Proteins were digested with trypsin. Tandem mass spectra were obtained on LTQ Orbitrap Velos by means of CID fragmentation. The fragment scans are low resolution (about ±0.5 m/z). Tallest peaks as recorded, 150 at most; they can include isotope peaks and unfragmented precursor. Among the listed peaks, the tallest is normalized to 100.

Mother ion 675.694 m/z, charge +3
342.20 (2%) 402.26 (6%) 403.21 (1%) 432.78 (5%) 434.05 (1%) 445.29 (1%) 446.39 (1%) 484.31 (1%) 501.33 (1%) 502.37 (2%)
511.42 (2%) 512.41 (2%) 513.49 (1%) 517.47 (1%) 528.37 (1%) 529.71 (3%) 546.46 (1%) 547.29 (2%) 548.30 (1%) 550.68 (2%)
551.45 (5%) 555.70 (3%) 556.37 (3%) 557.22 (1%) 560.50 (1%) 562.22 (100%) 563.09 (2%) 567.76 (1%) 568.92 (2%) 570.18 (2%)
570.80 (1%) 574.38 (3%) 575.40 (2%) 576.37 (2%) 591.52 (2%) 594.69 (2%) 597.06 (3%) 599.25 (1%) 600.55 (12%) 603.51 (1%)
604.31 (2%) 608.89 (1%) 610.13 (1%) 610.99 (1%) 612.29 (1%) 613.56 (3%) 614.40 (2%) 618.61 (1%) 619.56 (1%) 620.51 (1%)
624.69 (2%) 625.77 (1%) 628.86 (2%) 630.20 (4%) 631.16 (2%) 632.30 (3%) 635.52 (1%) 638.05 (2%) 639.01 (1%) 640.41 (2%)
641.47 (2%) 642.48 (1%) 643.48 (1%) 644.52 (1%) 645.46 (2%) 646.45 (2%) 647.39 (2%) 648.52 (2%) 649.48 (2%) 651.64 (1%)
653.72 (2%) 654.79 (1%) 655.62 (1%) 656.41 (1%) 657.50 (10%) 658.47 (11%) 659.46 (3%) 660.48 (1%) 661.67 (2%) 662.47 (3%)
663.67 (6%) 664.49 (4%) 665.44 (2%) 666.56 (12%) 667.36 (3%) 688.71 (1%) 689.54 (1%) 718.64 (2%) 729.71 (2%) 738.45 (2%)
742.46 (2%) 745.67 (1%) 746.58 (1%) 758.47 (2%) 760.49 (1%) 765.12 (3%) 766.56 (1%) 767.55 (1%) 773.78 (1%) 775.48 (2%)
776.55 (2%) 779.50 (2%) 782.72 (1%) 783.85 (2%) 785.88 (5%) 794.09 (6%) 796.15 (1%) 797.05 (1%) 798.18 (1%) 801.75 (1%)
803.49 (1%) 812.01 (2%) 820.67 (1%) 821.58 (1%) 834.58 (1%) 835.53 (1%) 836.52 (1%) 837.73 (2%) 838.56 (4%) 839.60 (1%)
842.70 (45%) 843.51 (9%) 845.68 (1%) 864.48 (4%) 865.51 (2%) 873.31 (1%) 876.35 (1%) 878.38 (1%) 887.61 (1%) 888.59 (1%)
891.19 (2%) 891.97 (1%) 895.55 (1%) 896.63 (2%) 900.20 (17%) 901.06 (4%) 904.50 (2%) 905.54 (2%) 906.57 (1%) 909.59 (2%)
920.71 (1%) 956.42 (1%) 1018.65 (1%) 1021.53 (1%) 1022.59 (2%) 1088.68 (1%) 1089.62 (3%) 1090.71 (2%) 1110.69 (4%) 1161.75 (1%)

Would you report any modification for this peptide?
None.

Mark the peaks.
562.22 = y14(3+) | 842.70 = y14(2+) | 900.20 = y15(2+) | 600.55 = y15(3+) | 794.09 = y13(2+) | 864.48 = y7 | 1110.69 = y9 | 342.20 = b3 | 865.51 = y7 M+1

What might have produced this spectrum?
LLDPPLHEFVPHQQQAR
Estimated confidence: near certain